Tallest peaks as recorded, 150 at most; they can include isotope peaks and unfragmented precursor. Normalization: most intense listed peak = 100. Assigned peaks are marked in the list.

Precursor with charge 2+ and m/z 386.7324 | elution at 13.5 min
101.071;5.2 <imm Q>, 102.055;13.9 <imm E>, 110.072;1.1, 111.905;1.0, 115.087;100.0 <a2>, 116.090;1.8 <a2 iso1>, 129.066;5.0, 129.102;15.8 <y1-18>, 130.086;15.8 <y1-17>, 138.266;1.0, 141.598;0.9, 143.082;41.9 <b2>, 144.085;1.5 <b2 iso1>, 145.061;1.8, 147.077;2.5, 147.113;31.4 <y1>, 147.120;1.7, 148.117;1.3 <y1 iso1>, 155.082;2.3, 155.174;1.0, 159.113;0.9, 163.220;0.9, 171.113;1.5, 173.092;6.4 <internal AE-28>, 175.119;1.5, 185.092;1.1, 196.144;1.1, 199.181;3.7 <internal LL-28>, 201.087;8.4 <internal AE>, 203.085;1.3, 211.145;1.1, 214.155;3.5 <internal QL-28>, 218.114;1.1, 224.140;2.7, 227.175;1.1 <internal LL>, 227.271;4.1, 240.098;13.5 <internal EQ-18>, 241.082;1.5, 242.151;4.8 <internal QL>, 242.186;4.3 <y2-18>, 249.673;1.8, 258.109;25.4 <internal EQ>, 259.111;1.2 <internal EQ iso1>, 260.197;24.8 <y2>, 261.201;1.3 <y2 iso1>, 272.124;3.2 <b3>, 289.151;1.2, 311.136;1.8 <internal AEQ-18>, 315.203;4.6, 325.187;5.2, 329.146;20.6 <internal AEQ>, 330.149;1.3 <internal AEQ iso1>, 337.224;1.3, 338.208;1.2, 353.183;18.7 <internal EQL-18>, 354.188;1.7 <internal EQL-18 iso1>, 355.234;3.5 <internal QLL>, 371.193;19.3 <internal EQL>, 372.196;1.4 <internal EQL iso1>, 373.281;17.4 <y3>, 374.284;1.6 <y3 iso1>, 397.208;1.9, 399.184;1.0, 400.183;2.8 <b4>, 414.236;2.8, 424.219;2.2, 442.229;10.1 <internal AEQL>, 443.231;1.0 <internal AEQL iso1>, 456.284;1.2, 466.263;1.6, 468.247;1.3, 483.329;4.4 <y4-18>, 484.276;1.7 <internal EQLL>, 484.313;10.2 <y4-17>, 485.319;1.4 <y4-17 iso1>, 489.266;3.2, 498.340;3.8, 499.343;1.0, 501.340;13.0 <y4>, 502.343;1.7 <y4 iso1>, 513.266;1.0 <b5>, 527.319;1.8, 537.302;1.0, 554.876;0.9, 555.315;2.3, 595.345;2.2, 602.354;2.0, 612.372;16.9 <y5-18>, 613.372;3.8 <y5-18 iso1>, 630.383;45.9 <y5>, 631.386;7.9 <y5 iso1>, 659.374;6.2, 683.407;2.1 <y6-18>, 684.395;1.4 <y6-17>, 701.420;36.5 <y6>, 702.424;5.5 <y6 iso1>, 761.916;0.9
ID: AAEQLLK - firm
Modifications: none | Chemical formula: C34H61N9O11 | Calculated monoisotopic mass: 771.4491 Da | Explained intensity: 87% | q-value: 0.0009 | Termini: one end was not made by the enzyme | Order taken from the database: none

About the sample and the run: The digestion used trypsin. The data were collected using HCD fragmentation.